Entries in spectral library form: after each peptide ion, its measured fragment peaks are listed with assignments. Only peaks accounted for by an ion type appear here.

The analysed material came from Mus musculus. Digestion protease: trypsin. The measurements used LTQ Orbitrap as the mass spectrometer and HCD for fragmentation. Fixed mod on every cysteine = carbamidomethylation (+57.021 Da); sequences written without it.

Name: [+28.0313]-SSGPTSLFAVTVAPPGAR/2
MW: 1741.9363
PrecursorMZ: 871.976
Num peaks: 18
175.120 41 y1
226.118 9 int PGA
383.204 11 y4-NH3
400.229 14 y4
480.256 57 y5-NH3
497.282 82 y5
568.321 37 y6
667.393 22 y7
768.437 57 y8
867.504 41 y9
938.544 65 y10
1085.611 100 y11
1198.703 32 y12
1285.724 29 y13
1483.831 12 y15
1540.840 14 y16
1609.872 12 y17-H2O
1627.881 88 y17
Est. probability: 90%

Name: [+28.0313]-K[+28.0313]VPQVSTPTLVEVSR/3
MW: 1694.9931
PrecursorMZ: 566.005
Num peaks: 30
171.113 13 int TP-CO
175.119 16 y1
181.097 12 int TP-H2O
199.108 14 int TP
245.125 7 y2-NH3
255.175 12 b4^2
284.230 15 b2
294.181 9 int PTL-H2O
312.193 8 int PTL
339.219 11 b6-H2O^2
361.220 22 y3
450.762 15 y8^2
481.348 15 a4
490.262 42 y4
509.342 96 b4
580.416 21 a5
589.331 60 y5
608.410 46 b5
677.433 40 b6-H2O
695.442 22 b6
702.415 51 y6
768.494 12 a7
778.480 18 b7-H2O
796.490 29 b7
803.463 53 y7
882.504 16 y8-H2O
900.515 100 y8
976.580 7 b9-H2O
1001.567 9 y9
1088.598 8 y10
Est. probability: 90%

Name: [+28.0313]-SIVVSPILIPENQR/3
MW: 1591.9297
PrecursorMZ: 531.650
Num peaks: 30
175.119 5 y1
199.108 3 int PE-CO
201.160 6 a2
211.144 1 b2-H2O
227.103 3 int PE
229.155 11 b2
243.109 1 int NQ
286.150 1 y2-NH3
303.177 1 y2
322.162 19 y5^2
328.223 24 b3
341.146 3 int PEN
399.296 2 a4
400.194 3 y3-NH3
417.221 11 y3
427.292 20 b4
469.207 2 int PENQ
496.314 24 b5-H2O
514.324 35 b5
546.263 12 y4
593.366 7 b6-H2O
611.378 6 b6
625.301 2 y5-H2O
626.291 8 y5-NH3
643.316 100 y5
696.467 2 a7
724.461 20 b7
756.401 11 y6
837.545 2 b8
869.484 8 y7
Est. probability: 90%